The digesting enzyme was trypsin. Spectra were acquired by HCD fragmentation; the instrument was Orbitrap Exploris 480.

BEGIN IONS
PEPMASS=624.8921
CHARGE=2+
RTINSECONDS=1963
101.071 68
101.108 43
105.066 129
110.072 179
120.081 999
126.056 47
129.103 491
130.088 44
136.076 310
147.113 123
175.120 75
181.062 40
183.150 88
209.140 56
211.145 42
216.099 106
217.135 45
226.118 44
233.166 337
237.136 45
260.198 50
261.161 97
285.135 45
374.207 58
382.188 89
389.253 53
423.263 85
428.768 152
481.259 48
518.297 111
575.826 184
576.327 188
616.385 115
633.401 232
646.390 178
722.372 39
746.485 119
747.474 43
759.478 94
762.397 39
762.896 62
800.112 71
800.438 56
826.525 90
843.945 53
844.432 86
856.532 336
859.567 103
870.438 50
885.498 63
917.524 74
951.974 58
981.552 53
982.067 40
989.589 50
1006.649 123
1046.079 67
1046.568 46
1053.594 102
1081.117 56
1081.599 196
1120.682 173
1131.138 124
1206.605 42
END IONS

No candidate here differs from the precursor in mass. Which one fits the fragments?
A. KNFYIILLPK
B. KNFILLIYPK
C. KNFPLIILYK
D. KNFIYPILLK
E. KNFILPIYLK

E, namely KNFILPIYLK. b and y ions matched: 4 for A, 7 for B, 6 for C, 7 for D and 11 for E.

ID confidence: 99%
Annotation: {"F immonium": 120.081, "y1-H2O": 129.103, "Y immonium": 136.076, "y5": 633.401, "y9": 1120.682, "y8": 1006.649, "y1": 147.113, "y6": 746.485, "b5": 616.385, "y7": 859.567, "b7": 826.525, "y3": 423.263, "internal PIY": 374.207, "y2": 260.198, "b8": 989.589, "y1-NH3": 130.088, "b2-NH3": 226.118, "a1": 101.108}
Probable second peptide in the scan: FLSQPFHVAEQFTGRPGVYVPLKETIR (5+), giving y1 175.120, b2 261.161, y3 389.253, y4 518.297, y5 646.390, y6 759.478, y7 856.532